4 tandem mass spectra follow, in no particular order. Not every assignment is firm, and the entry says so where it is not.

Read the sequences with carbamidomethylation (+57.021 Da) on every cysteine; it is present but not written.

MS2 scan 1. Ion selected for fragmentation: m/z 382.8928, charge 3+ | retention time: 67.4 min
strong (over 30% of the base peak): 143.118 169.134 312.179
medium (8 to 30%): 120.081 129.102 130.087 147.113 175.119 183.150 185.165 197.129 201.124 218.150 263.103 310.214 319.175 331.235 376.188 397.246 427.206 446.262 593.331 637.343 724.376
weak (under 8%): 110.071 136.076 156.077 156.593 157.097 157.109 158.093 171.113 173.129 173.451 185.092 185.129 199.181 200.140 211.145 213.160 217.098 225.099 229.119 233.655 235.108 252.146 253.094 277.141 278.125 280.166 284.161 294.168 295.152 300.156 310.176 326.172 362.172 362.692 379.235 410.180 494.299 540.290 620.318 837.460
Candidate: LPVISPIDHR
Chance of being right: 0.50
Not ruled out: IPVISPIDHR (prob. 0.50)
Leucine and isoleucine cannot be told apart here.
Peak assignments (first sequence): imm(H) at 110.071 | y_2^2 at 156.593 | y_1-18 at 157.109 | y_1-17 at 158.093 | y_1 at 175.119 | a_2 at 183.150 | b_2 at 211.145 | y_2-18 at 294.168 | y_2-17 at 295.152 | b_3 at 310.214 | y_2 at 312.179 | y_5^2 at 319.175 | internal PID at 326.172 | y_6^2 at 362.692 | internal PVIS at 397.246 | y_3-17 at 410.180 | y_3 at 427.206 | internal PVISP at 494.299 | y_4 at 540.290 | y_5-17 at 620.318 | y_5 at 637.343 | y_6 at 724.376 | y_7 at 837.460

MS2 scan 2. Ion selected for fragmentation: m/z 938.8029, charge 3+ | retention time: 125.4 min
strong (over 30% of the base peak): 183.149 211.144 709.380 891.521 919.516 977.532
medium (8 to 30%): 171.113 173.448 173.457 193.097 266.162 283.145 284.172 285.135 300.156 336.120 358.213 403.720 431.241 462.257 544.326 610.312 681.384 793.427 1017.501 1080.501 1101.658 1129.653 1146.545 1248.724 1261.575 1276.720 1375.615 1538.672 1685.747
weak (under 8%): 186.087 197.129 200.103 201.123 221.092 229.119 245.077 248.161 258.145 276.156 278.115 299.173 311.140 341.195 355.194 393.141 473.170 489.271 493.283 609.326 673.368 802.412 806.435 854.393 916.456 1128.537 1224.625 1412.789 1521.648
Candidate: (pyro)-QRVWGVPIPIFYNDETNEEIFHK
Chance of being right: 0.99
Peak assignments: internal PI-28 at 183.149 | internal VP at 197.129 | internal PI at 211.144 | internal DE at 245.077 | y_2-18 at 266.162 | internal YN at 278.115 | internal FY-28 at 283.145 | y_2 at 284.172 | internal FH at 285.135 | internal FY at 311.140 | b_6^2 at 355.194 | internal PIF at 358.213 | internal YND at 393.141 | b_7^2 at 403.720 | y_3 at 431.241 | y_4 at 544.326 | b_5 at 610.312 | y_5 at 673.368 | a_6 at 681.384 | b_6 at 709.380 | y_6 at 802.412 | b_7 at 806.435 | a_8 at 891.521 | y_7 at 916.456 | b_8 at 919.516 | y_8 at 1017.501 | a_10 at 1101.658 | y_9-18 at 1128.537 | b_10 at 1129.653 | y_9 at 1146.545 | a_11 at 1248.724 | y_10 at 1261.575 | b_11 at 1276.720 | y_11 at 1375.615 | y_12-17 at 1521.648 | y_12 at 1538.672 | y_13 at 1685.747
Likely interfering peptide: GLEISLGYSHPVIIDEIPGITFSVEK, charge 3, m/z 938.51; its peaks: b_2 at 171.113 | y_2 at 276.156 | b_3 at 300.156 | y_4 at 462.257 | y_5 at 609.326 | y_9 at 977.532

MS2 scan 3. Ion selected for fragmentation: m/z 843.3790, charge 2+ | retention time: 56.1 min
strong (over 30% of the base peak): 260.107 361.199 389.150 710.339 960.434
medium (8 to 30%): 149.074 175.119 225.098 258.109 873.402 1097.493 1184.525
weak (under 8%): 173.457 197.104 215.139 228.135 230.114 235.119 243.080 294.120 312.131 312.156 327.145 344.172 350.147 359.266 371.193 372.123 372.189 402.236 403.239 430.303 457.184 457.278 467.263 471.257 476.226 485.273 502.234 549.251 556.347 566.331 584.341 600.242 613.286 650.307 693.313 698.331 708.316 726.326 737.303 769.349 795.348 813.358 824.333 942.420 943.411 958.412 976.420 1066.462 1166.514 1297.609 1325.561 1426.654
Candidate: MQEISHSYPHDWR
Chance of being right: 0.99
Peak assignments: y_1 at 175.119 | internal SH-28 at 197.104 | internal SH at 225.098 | internal QE-28 at 230.114 | internal PH at 235.119 | b_2-17 at 243.080 | internal QE at 258.109 | b_2 at 260.107 | internal SHS-18 at 294.120 | internal SHS at 312.131 | y_2-17 at 344.172 | internal PHD at 350.147 | y_2 at 361.199 | internal QEI at 371.193 | b_3-17 at 372.123 | b_3 at 389.150 | y_3 at 476.226 | b_4 at 502.234 | y_8^2 at 549.251 | y_4 at 613.286 | y_5-17 at 693.313 | a_6 at 698.331 | b_6-18 at 708.316 | y_5 at 710.339 | b_6 at 726.326 | y_12-17^2 at 769.349 | b_7-18 at 795.348 | b_7 at 813.358 | y_6 at 873.402 | y_7-18 at 942.420 | y_7-17 at 943.411 | b_8-18 at 958.412 | y_7 at 960.434 | b_8 at 976.420 | y_8 at 1097.493 | y_9-18 at 1166.514 | y_9 at 1184.525 | y_10 at 1297.609 | b_11 at 1325.561 | y_11 at 1426.654

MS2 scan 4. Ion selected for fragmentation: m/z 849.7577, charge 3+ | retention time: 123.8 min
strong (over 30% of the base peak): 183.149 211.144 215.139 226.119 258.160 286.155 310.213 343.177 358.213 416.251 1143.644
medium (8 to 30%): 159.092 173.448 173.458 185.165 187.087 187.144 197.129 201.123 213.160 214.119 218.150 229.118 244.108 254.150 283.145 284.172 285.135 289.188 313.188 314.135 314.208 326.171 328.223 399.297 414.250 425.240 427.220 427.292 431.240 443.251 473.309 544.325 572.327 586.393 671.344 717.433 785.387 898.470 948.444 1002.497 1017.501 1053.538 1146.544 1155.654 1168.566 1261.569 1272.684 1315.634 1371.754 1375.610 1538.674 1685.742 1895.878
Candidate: VWGVPIPIFYNDETNEEIFHK
Chance of being right: 0.99
Peak assignments: imm(W) at 159.092 | internal GVP at 254.150 | a_2 at 258.160 | y_2 at 284.172 | b_2 at 286.155 | internal VPI at 310.213 | b_3 at 343.177 | internal PIF at 358.213 | y_3 at 431.240 | y_4 at 544.325 | y_6-17 at 785.387 | y_15^2 at 948.444 | y_8 at 1017.501 | y_9 at 1146.544 | y_10 at 1261.569 | y_11 at 1375.610 | y_12 at 1538.674 | y_13 at 1685.742 | y_15 at 1895.878

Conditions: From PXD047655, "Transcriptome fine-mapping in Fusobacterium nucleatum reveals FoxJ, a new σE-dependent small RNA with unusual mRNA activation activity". Organism of origin: Fusobacterium nucleatum subsp. nucleatum ATCC 23726. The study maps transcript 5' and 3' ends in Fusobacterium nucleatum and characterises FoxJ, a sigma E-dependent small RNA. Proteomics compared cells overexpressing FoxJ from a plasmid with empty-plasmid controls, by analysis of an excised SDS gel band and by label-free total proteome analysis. Proteins were proteolysed with trypsin. Data were collected with HCD fragmentation on Orbitrap Fusion.